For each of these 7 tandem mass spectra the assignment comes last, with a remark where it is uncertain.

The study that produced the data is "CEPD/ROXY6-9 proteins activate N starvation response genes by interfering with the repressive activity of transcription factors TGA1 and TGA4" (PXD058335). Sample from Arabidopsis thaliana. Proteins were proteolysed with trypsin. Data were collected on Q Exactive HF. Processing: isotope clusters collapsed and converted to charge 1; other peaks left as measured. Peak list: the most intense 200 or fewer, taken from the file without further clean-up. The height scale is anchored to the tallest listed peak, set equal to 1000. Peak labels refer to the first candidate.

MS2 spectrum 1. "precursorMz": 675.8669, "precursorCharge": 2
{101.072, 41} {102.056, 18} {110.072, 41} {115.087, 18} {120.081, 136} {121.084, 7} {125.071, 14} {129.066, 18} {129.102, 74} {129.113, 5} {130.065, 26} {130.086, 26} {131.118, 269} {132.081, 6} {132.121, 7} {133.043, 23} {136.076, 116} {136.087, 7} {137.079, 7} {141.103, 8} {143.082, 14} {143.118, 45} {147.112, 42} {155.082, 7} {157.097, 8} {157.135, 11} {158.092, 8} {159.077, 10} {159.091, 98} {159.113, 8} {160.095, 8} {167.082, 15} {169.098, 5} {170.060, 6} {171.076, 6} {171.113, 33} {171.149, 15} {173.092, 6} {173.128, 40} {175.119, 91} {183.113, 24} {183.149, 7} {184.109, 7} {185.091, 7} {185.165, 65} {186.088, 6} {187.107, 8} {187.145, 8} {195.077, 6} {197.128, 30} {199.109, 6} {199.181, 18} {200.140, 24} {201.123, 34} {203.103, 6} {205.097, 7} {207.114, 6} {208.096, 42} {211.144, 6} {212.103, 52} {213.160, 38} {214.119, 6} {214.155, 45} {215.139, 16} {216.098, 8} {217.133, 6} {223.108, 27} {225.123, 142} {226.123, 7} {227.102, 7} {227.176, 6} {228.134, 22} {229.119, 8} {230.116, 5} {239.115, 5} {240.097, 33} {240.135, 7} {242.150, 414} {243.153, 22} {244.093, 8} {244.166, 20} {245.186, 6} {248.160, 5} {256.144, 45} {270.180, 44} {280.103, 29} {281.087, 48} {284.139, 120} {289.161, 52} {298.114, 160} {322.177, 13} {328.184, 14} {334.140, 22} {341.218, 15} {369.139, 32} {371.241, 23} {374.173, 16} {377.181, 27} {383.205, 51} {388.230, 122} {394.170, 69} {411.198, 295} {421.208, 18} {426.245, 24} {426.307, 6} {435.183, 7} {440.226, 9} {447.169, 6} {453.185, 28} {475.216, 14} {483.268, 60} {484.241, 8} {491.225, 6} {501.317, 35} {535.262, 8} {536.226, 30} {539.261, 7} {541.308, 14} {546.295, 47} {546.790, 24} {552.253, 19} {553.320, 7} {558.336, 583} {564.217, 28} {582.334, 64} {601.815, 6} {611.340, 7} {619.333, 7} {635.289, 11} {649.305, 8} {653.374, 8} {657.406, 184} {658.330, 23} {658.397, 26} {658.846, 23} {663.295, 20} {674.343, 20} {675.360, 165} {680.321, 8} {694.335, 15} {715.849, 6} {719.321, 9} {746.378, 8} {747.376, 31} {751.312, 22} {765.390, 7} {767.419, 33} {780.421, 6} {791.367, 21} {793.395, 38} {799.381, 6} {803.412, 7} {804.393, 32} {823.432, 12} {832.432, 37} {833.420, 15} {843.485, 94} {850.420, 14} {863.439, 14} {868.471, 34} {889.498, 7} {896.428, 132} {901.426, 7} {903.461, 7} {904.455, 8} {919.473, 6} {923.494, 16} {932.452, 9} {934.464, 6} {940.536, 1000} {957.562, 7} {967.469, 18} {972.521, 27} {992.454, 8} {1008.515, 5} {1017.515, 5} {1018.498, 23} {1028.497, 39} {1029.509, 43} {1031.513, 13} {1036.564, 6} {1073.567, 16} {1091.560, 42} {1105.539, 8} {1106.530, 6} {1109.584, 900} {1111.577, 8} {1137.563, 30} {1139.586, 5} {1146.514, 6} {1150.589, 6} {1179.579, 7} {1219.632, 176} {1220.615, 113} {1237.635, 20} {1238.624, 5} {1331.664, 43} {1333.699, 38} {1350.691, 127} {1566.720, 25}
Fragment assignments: none
Peptide matches: unknown

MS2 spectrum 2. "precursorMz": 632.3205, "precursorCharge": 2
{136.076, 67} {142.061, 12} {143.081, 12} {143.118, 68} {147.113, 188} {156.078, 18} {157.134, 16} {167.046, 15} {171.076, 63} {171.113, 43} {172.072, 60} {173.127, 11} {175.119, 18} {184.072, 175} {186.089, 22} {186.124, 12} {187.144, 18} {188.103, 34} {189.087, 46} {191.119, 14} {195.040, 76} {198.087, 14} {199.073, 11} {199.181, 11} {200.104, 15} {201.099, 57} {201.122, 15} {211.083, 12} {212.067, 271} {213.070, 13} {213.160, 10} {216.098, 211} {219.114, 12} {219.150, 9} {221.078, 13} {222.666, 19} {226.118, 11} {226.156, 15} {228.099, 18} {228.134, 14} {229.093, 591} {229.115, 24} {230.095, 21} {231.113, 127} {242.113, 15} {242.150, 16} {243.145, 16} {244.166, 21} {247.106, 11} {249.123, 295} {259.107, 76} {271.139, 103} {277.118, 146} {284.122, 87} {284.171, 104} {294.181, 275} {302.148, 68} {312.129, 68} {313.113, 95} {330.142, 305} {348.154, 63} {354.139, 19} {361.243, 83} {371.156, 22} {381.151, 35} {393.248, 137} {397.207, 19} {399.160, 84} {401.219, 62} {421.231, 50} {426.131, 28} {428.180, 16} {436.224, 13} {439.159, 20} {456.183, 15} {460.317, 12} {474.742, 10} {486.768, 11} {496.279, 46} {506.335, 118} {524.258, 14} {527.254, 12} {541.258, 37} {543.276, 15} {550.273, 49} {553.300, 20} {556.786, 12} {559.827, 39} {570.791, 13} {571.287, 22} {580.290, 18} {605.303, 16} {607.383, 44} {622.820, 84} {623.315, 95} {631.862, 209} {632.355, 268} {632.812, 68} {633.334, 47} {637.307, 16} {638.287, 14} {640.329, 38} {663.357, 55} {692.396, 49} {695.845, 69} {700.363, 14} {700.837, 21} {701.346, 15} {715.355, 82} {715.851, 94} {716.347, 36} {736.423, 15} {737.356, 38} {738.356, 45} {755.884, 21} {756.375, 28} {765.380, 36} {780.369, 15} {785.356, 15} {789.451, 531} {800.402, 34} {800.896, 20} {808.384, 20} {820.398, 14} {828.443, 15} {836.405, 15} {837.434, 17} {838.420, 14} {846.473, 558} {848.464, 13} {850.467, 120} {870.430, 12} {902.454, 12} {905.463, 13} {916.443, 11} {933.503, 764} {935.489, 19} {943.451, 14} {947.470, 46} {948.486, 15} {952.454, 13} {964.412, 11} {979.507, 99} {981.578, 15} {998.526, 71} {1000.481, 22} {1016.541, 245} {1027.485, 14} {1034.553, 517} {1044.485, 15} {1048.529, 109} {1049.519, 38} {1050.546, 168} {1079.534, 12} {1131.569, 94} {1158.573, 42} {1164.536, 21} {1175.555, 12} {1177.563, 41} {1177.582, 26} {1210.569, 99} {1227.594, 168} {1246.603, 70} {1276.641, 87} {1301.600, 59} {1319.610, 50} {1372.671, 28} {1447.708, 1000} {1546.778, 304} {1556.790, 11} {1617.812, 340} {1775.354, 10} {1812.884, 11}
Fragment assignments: 933.503 y9, 229.093 b2, 846.473 y8, 789.451 y7, 1034.553 y10, 330.142 b3, 294.181 y2, 212.067 b2-NH3, 1016.541 y10-H2O, 216.098 int. NT, 147.113 y1, 393.248 y3, 506.335 y4, 313.113 b3-NH3, 623.315 precursor-NH3^2, 1131.569 y11-NH3, 284.122 int. PGE, 399.160 b4-H2O, 622.820 precursor-H2O^2, 302.148 a3, 312.129 b3-H2O, 171.076 int. TS-H2O, 201.099 a2, 692.396 y6, 496.279 int. PGEIV, 189.087 int. TS, 188.103 int. NT-CO, 230.095 b2 iso1, 397.207 int. PGEI, 242.113 int. SGP, 456.183 b5-H2O, 198.087 int. NT-H2O, 213.070 b2-NH3 iso1, 211.083 b2-H2O, 213.160 int. IV
Peptide matches:
1. NNTSGPGEIVFK at M+1 (0.99)
Chemical formula: C55H87N15O19
Cleavages seen: 9 of 11
Stretches of unproven order: G7-E8

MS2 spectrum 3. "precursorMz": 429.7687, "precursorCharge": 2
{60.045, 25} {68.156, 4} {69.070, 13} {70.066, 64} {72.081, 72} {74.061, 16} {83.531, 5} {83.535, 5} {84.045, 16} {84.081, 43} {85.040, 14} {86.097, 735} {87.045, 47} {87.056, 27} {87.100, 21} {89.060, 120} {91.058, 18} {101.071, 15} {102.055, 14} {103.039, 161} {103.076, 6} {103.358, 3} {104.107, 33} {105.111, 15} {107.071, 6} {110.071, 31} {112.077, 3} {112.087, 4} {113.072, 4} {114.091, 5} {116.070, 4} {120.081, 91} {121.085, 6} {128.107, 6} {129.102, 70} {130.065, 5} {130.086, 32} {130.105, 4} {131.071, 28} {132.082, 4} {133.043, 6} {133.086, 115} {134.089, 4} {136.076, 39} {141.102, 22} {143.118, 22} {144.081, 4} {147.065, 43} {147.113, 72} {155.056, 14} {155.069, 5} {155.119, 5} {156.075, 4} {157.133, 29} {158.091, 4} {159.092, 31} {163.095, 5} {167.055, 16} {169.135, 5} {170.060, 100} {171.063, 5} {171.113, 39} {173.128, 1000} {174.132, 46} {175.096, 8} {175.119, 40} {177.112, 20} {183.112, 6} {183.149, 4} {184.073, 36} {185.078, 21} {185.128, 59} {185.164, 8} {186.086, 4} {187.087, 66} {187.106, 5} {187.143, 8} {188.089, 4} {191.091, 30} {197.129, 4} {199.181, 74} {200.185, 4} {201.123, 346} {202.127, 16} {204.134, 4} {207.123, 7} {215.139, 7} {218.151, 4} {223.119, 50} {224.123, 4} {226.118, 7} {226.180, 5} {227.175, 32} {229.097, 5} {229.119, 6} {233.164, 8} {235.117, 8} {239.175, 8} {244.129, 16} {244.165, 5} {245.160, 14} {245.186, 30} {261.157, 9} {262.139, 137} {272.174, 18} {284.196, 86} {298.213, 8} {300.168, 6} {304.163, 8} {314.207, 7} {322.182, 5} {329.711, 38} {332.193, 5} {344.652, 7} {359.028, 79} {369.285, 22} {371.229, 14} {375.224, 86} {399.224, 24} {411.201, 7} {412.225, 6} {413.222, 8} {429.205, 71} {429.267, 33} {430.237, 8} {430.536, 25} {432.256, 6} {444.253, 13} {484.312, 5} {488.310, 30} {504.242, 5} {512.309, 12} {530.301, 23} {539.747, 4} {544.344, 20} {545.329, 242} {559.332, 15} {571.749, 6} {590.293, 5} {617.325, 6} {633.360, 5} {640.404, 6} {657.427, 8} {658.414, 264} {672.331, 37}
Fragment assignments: 173.128 a2, 86.097 immonium L/I, 201.123 b2, 658.414 y6, 545.329 y5, 262.139 y2, 375.224 y3, 284.196 int. LIG, 199.181 int. LI-CO, 147.113 y1, 129.102 y1-H2O, 174.132 a2 iso1, 84.081 immonium K-NH3, 171.113 int. IG, 329.711 y6^2, 130.086 y1-NH3, 227.175 int. LI, 488.310 y4, 60.045 a1, 399.224 int. GLIN(deam), 143.118 int. IG-CO, 87.100 immonium L/I iso1, 244.129 y2-H2O, 202.127 b2 iso1, 371.229 b4, 314.207 b3, 229.119 int. IN(deam), 183.112 b2-H2O, 484.312 b5, 200.185 int. LI-CO iso1, 130.105 y1-H2O iso1
Peptide matches:
1. SLIGLIN(deam)K (0.99)
Chemical formula: C39H71N9O12
Precursor error: +0.7 ppm
Cleavages seen: 6 of 7
Stretches of unproven order: S1-L2

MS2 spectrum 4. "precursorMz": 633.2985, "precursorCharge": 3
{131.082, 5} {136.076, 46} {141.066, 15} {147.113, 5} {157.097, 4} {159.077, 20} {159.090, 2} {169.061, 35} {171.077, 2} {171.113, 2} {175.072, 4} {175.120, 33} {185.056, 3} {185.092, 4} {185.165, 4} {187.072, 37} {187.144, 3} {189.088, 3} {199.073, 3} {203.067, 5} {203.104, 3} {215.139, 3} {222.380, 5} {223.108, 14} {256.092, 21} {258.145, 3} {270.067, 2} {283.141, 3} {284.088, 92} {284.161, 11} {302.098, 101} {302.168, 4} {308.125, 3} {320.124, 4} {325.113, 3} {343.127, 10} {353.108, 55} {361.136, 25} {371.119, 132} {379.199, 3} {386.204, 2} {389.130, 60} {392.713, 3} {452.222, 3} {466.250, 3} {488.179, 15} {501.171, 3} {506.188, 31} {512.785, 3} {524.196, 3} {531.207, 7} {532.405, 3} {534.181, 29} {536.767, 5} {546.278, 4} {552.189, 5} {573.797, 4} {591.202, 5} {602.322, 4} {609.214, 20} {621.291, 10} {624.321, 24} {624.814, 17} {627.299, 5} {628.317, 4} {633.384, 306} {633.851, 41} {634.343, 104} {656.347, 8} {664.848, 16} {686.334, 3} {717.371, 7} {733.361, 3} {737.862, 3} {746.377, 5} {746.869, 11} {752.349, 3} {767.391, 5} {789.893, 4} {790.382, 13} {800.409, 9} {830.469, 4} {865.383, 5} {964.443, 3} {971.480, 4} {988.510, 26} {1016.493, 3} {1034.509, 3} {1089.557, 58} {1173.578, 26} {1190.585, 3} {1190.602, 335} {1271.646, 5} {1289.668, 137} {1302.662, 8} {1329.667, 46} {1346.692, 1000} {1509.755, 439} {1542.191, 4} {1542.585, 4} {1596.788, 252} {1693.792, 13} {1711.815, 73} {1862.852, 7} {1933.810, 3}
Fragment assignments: 1346.692 y13, 1509.755 y14, 1190.602 y11, 1596.788 y15, 1289.668 y12, 371.119 b4-H2O, 302.098 b3, 284.088 b3-H2O, 1711.815 y16, 389.130 b4, 1089.557 y10, 136.076 immonium Y, 1329.667 y13-NH3, 187.072 b2, 169.061 b2-H2O, 175.120 y1, 534.181 b5-H2O, 1173.578 y11-NH3, 988.510 y9, 361.136 a4, 609.214 b6, 159.077 a2, 664.848 y13-H2O^2, 790.382 y15-NH3^2, 1693.792 y16-H2O, 284.161 int. VTT-H2O, 746.869 y14-NH3^2, 767.391 y7-NH3, 627.299 precursor-H2O^3, 591.202 b6-H2O, 746.377 y14-H2O^2, 203.067 int. DS, 552.189 b5, 536.767 y10-NH3^2, 971.480 y9-NH3, 302.168 int. VTT, 789.893 y15-H2O^2, 175.072 int. DS-CO, 157.097 int. GV, 185.092 int. TT-H2O, 258.145 int. GVT, 189.088 int. TS, 203.104 int. TT, 524.196 a5, 308.125 int. SYG, 185.056 int. DS-H2O, 466.250 y8^2, 392.713 y7^2, 171.077 int. TS-H2O
Peptide matches:
1. (fo)-GTDSYGVTTGFGATSHRR (0.80)
2. GT(fo)DSYGVTTGFGATSHRR (0.10)

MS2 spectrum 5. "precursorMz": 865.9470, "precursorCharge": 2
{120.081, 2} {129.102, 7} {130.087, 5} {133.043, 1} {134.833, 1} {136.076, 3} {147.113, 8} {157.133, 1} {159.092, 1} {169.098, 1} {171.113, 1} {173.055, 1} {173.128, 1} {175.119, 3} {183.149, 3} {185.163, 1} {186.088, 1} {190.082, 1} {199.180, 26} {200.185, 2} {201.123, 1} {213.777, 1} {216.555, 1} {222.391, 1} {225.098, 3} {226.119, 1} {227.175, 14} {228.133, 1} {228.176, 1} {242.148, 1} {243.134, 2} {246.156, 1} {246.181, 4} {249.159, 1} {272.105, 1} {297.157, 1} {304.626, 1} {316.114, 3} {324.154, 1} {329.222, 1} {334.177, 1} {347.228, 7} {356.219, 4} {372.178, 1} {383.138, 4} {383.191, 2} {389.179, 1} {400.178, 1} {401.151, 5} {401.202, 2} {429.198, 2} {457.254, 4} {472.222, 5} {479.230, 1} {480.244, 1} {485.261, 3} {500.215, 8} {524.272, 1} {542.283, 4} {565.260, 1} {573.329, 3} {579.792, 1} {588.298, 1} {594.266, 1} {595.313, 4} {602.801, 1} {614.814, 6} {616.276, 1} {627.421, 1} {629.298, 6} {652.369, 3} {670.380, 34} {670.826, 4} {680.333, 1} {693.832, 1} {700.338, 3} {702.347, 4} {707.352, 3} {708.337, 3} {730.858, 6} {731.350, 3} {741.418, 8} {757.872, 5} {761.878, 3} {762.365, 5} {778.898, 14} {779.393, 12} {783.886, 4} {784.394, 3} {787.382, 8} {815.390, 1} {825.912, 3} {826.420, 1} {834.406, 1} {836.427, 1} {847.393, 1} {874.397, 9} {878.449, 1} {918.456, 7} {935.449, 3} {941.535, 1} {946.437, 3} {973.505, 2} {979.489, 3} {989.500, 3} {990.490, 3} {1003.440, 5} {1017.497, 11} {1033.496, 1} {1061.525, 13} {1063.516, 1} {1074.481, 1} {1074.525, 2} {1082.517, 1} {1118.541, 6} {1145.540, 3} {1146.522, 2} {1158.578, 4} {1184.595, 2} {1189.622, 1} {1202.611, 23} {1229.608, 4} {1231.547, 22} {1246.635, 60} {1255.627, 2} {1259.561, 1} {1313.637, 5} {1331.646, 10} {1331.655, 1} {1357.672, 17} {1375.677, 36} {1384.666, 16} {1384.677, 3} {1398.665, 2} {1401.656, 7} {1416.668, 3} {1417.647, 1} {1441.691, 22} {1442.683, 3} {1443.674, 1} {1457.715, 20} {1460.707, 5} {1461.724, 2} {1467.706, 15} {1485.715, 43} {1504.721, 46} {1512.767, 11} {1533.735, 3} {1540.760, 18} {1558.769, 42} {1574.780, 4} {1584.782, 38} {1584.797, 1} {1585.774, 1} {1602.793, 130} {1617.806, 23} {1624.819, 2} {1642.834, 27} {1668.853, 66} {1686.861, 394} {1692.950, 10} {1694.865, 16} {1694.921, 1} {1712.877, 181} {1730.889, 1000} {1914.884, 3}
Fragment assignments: 1730.889 precursor, 1504.721 y14, 1485.715 b14, 1584.782 b15, 1375.677 y13, 670.380 y6, 199.180 a2, 1617.806 y15, 1457.715 a14, 1357.672 y13-H2O, 1384.666 b13, 1467.706 b14-H2O, 227.175 b2, 1061.525 b10, 147.113 y1, 741.418 y7, 347.228 y3, 129.102 y1-H2O, 130.087 y1-NH3, 356.219 b3, 246.181 y2, 1158.578 b11, 990.490 b9, 652.369 y6-H2O, 573.329 y5, 1255.627 b12, 200.185 a2 iso1, 329.222 y3-H2O, 1585.774 b15 iso1, 941.535 y9, 228.176 b2 iso1
Peptide matches:
1. IIEEGPITVAPPETVK with a calcium ion in place of two protons (+37.947 Da); the site is not settled (0.40)

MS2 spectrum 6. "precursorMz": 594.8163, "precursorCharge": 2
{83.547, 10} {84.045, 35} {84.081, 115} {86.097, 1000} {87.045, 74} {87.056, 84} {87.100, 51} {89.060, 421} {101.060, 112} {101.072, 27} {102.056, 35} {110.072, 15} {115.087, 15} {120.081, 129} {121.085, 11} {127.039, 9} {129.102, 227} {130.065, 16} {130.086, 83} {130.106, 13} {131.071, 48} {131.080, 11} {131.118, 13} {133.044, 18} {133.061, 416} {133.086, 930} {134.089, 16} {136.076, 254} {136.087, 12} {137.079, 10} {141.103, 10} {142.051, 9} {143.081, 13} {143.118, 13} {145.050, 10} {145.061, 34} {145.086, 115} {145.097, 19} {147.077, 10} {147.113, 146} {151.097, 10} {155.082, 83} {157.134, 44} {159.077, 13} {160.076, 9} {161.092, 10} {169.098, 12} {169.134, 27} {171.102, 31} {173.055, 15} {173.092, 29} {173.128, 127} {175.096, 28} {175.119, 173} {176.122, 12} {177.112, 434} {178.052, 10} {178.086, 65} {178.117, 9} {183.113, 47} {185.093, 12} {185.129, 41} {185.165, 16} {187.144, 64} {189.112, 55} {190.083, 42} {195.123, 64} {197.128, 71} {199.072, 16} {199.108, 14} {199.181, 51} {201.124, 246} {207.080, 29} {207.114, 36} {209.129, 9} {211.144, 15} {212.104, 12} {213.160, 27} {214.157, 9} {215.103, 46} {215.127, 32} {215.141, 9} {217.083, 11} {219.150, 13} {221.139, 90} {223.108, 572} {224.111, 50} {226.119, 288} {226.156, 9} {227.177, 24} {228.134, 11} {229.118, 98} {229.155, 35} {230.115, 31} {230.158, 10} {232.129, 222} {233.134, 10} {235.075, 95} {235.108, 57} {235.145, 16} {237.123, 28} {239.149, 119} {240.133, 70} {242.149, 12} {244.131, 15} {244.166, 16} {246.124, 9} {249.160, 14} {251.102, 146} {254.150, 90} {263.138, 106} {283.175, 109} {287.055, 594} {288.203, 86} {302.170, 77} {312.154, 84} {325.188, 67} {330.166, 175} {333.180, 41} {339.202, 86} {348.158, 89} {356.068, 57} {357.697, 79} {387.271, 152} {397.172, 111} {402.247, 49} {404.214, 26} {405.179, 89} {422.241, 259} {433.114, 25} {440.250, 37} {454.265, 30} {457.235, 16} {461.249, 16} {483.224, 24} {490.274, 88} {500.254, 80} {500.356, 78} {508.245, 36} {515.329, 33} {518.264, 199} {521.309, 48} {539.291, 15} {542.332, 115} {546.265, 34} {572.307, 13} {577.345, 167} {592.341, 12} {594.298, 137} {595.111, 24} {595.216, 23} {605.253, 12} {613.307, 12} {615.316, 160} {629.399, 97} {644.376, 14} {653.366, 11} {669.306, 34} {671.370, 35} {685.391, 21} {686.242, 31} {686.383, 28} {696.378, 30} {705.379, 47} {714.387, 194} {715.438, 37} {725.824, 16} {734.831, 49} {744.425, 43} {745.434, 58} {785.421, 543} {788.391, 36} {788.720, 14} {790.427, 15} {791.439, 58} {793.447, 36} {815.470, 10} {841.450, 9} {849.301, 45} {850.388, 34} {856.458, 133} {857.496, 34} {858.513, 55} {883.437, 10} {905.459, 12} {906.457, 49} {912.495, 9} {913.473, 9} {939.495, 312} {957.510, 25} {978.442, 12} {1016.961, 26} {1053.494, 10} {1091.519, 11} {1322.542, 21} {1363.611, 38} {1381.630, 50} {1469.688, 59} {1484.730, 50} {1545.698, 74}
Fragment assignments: 86.097 immonium L/I, 785.421 b8, 133.061 y1, 939.495 b10-H2O, 226.119 int. AAT-H2O, 232.129 y2, 518.264 b5, 714.387 b7, 615.316 b6, 856.458 b9, 235.075 b2, 405.179 b4, 348.158 b3, 339.202 int. PVAA, 87.056 immonium N, 500.254 b5-H2O, 87.100 immonium L/I iso1, 215.103 y2-NH3, 333.180 y3, 440.250 int. PVAAT, 671.370 y7, 454.265 b5-CH4SO, 696.378 b7-H2O, 207.080 a2, 404.214 y4, 957.510 b10, 457.235 y5-H2O, 244.131 int. AAT, 242.149 int. VAA, 653.366 y7-H2O, 233.134 y2 iso1
Peptide matches:
1. M(ox)SLGLPVAATVN (0.99)
Chemical formula: C51H89N13O17S
Precursor error: -3.3 ppm
Cleavages seen: 10 of 11
Stretches of unproven order: M1-S2

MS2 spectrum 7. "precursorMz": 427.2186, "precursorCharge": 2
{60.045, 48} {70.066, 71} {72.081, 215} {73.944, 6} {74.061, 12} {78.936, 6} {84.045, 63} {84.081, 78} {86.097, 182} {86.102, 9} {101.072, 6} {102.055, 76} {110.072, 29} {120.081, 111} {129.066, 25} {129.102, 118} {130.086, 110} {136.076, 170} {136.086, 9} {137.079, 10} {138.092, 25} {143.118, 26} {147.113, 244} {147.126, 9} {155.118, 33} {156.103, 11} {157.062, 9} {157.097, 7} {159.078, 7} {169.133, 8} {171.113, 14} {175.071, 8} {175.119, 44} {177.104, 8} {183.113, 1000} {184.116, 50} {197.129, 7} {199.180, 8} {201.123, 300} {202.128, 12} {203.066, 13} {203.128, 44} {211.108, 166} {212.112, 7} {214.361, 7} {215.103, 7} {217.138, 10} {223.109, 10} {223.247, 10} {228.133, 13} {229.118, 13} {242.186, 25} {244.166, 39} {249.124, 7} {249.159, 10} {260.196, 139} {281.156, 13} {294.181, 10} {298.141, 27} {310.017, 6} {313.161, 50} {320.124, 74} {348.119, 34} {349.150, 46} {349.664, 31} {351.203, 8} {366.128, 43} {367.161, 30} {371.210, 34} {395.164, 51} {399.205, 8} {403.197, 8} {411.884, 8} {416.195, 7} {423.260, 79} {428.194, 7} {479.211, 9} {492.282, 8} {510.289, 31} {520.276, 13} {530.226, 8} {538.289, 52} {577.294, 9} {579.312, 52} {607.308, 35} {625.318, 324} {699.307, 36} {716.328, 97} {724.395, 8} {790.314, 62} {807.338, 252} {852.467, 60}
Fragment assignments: 625.318 y5, 201.123 a2, 147.113 y1, 72.081 immonium V, 86.097 immonium L/I, 136.076 immonium Y, 211.108 b2-H2O, 260.196 y2, 129.102 y1-H2O, 130.086 y1-NH3, 423.260 y3, 84.081 immonium K-NH3, 102.055 a1, 84.045 immonium E-H2O, 538.289 y4, 313.161 y5^2, 60.045 immonium S, 366.128 int. SS(fo)Y, 607.308 y5-H2O, 348.119 int. SS(fo)Y-H2O, 298.141 b3-H2O, 242.186 y2-H2O, 520.276 y4-H2O, 229.118 b2, 203.066 int. SS(fo), 202.128 a2 iso1, 137.079 immonium Y iso1, 479.211 int. SS(fo)YL, 175.071 int. SS(fo)-CO, 212.112 b2-H2O iso1
Peptide matches:
1. EVSS(fo)YLK (0.85)
Chemical formula: C38H60N8O14
Precursor error: -0.3 ppm
Cleavages seen: 5 of 6
Stretches of unproven order: E1-V2